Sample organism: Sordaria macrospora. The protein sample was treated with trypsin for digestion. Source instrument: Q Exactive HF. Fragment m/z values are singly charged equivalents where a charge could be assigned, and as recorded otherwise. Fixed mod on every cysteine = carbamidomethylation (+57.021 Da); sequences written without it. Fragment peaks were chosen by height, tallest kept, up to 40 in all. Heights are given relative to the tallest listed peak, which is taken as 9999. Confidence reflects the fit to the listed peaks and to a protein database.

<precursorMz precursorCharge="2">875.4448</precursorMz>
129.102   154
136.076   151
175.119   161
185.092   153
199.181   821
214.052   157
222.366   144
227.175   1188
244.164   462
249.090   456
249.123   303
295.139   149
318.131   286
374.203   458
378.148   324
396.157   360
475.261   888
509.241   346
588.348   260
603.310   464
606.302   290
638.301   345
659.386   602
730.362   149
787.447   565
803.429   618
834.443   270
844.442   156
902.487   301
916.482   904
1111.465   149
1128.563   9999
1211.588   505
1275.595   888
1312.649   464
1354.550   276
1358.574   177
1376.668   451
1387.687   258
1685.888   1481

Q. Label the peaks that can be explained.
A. y1 +R at 175.119, y5 at 475.261, y6 +I at 588.348, y7 +A at 659.386, y8 +Q at 787.447, y9 +E at 916.482, y11 +PD at 1128.563, y12 +M(+15.99) at 1275.595, y12++ at 638.301, b2 +LL at 227.175, b12 at 1376.668, y12-CH4SO++ at 606.302, y13-CH4SO at 1312.649, a2 at 199.181, TM(+15.99) internal at 249.090, FT internal at 249.123, FTM(+15.99)-H2O internal at 378.148, FTM(+15.99) internal at 396.157, LFTM(+15.99) internal at 509.241

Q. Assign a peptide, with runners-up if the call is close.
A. LLFTM(+15.99)PDEQAITGAAR
Assignment confidence: confident

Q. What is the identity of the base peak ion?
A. The annotation at m/z 1128.563 is y11, which stands for the last 11 residues (PDEQAITGAAR), charge 1+.

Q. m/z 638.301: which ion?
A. What appears at m/z 638.301 is y12++, namely the last 12 residues (MPDEQAITGAAR), charge 2+.

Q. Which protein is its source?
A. Guanine nucleotide-exchange factor SEC12 (SMACR_06448, A0A8S8ZIM4), residues 234 to 249.

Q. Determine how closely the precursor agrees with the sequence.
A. The calculated value is m/z 875.4456, and the resulting error is -1.0 ppm.